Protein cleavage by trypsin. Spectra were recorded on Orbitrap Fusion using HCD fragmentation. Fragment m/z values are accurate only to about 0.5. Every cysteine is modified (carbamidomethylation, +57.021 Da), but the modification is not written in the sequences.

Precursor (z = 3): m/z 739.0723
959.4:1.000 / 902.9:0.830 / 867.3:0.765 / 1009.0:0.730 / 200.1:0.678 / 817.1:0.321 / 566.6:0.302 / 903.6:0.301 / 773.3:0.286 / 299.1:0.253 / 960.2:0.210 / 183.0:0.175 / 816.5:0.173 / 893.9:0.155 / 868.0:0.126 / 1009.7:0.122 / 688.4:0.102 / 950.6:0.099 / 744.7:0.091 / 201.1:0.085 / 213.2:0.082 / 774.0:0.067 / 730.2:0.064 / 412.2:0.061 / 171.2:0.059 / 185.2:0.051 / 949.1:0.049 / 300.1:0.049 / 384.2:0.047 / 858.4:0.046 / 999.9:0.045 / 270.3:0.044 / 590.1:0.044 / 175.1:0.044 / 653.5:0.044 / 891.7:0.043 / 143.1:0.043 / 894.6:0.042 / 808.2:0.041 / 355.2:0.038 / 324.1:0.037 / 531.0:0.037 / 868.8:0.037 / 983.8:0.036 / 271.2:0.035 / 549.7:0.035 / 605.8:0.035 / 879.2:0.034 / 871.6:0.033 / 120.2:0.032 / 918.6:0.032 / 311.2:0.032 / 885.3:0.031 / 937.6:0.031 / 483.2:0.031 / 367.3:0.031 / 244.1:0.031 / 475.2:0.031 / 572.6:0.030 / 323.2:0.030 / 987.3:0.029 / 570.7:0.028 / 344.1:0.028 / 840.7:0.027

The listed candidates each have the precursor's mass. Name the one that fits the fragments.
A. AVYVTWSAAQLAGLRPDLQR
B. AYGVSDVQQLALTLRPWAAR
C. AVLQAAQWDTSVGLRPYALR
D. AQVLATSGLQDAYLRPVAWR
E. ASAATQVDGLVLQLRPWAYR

D
The b and y ions that match come to 5 for A, 2 for B, 9 for C, 14 for D and 3 for E.

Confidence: 0.99
Ion assignments: y1 = 175.1; b2-NH3 = 183.0; b2 = 200.1; b3 = 299.1; y2-NH3 = 344.1; b4 = 412.2; b5 = 483.2; y9^2+ = 566.6; y12^2+ = 744.7; y13^2+ = 773.3; y14^2+ = 816.5; y15^2+ = 867.3; y16-H2O^2+ or y16-NH3^2+ = 893.9; y16^2+ = 902.9; y17^2+ = 959.4; y18^2+ = 1009.0